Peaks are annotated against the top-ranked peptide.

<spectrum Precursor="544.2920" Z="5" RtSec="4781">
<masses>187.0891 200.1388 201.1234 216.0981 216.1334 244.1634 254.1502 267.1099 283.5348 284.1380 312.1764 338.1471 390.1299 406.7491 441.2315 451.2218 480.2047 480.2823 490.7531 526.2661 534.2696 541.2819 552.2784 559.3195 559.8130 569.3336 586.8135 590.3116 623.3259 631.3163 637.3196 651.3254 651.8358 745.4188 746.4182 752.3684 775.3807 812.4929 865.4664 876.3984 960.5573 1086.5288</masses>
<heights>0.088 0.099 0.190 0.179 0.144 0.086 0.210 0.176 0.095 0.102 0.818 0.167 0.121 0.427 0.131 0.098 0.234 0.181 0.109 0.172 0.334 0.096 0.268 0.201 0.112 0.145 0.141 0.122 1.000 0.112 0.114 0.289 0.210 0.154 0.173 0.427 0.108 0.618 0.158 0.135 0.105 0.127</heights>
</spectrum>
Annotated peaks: b2 216.1334; y2 244.1634; internal HAE 338.1471; y7^2 406.7491; internal PEIT 441.2315; y8^2 480.2823; b14^3 534.2696; y10^2 559.3195; internal PEITK 569.3336; b11^2 586.8135; b12^2 651.3254; y7 812.4929
Putative peptide: SKPLPSPHAEQEWISAFPEITKPK
Conf.: strong
Modified residues: none; Precursor error: +0.4 ppm; Share of listed intensity explained: 32%; Neutral mass: 2716.424 Da; Order taken from the database: S1-K2, P3-Q11, W13-I14, S15-A16, P18-K22, P23-K24

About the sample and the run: Organisms in this study: Ramazzottius varieornatus and Hypsibius exemplaris. Sample conditions: material: storage cells; treatment: starved 48 h. The digestion used trypsin. The instrument was Orbitrap Exploris 480, and the fragmentation method was HCD.